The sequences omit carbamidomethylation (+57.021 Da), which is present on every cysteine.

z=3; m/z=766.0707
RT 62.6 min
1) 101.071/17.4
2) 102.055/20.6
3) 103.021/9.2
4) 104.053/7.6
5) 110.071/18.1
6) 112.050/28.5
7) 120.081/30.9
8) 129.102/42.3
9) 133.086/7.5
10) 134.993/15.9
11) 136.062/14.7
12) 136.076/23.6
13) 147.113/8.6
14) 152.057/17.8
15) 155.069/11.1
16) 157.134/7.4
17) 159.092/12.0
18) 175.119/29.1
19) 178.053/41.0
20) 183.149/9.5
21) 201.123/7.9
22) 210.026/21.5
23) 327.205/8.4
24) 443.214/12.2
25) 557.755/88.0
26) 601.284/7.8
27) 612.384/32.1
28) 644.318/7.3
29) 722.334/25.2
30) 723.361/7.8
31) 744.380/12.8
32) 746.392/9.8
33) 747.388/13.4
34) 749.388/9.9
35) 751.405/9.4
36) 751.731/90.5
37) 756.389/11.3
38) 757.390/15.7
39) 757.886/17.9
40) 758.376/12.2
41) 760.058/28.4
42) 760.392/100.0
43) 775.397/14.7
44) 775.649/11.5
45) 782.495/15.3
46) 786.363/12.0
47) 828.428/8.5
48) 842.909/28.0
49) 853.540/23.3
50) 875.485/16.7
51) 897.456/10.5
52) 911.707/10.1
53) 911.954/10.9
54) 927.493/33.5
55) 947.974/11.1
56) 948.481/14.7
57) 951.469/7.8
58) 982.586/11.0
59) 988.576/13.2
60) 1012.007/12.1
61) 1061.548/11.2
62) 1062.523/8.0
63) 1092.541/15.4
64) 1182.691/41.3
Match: [Carbamyl]-GWRPSSREDSLEAGLPLQVR - moderate
Precursor neutral mass: 2295.190 Da
Assigned peaks:
  101.071 imm. Q
  102.055 imm. E
  159.092 imm. W
  175.119 y1
  201.123 SL internal
  443.214 b3
  557.755 b9^2+
  612.384 y5
  722.334 b12^2+
  760.058 p-H2O^3+
  760.392 p-NH3^3+
  782.495 y7
  786.363 b14^2+
  842.909 b15^2+
  853.540 y8
  927.493 y17^2+
  947.974 b17^2+
  948.481 b17^2+ isotope
  982.586 y9
  1012.007 b18^2+
  1061.548 b19^2+
  1182.691 y11

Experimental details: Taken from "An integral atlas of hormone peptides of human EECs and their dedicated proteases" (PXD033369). In terms of species, the sample is from Homo sapiens. Conditions of this sample: genotype: CPE knockout. enzyme=trypsin. The mass spectrometer was Orbitrap Exploris 480.